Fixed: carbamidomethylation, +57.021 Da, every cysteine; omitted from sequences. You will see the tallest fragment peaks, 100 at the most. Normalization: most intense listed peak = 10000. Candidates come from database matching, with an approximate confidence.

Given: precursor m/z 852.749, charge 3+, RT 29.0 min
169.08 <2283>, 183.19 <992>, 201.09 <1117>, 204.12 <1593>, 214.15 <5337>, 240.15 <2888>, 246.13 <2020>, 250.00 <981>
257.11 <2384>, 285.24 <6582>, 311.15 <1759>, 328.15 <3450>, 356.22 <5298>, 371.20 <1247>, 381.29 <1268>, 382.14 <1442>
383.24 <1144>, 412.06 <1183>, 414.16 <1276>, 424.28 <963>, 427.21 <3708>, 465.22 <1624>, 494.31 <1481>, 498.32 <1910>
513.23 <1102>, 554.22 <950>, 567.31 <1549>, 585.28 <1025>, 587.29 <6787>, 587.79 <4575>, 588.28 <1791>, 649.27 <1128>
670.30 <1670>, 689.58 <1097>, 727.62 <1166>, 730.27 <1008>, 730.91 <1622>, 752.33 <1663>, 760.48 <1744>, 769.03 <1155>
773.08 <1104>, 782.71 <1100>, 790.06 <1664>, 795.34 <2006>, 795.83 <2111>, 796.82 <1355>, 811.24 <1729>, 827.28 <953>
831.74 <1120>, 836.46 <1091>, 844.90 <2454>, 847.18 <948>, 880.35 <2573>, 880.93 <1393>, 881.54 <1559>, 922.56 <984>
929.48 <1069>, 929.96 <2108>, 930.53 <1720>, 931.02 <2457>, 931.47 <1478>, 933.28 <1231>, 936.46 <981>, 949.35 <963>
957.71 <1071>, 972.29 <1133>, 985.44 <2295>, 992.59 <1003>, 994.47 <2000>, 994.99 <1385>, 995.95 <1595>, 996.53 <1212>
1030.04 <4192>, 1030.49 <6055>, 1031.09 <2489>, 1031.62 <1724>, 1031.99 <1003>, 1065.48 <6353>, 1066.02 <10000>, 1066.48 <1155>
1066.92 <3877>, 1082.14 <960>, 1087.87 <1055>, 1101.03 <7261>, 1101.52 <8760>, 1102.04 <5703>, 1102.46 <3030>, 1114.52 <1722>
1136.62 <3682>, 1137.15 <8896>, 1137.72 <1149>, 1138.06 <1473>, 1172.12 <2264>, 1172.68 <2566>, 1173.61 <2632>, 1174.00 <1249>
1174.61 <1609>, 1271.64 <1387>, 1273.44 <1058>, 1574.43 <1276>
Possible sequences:
1. AAAAAAAAEVAVETADGEQEQAREAR, 99%
Elemental formula: C103H170N34O42; Bonds covered: 14 of 25; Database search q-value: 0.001; Taxon: Chlamydomonas reinhardtii; Measured neutral mass: 2555.225 Da; Residues whose order the peaks leave open: T14-D16, G17-E18, Q19-E24, A25-R26
Marked peaks:
214.15 b3
246.13 y2
285.24 b4
356.22 b5
427.21 b6
494.31 y8²⁺
498.32 b7
587.29 y10²⁺ or y16³⁺
730.91 y13²⁺
795.34 y14²⁺
844.90 y15²⁺
880.35 y16²⁺
929.96 y17²⁺
994.47 y18²⁺
1030.04 y19²⁺
1065.48 y20²⁺
1101.52 y21²⁺
1136.62 y22²⁺
1172.12 y23²⁺
1173.61 y10

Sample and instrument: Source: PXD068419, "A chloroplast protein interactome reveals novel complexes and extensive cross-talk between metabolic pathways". The sample derives from Chlamydomonas reinhardtii. Recorded for this sample: material: cells; genotype: expressing Venus-3xFLAG-tagged chloroplast protein; treatment: anti-FLAG affinity purification; medium: TP medium, air bubbling, 150 umol photons m-2 s-1 light; extract: FLAG pull-down eluate, in-gel tryptic digest. enzyme=trypsin. The measurements were made on Orbitrap Fusion Lumos. Low-resolution MS/MS; allow 0.5 m/z on fragment masses.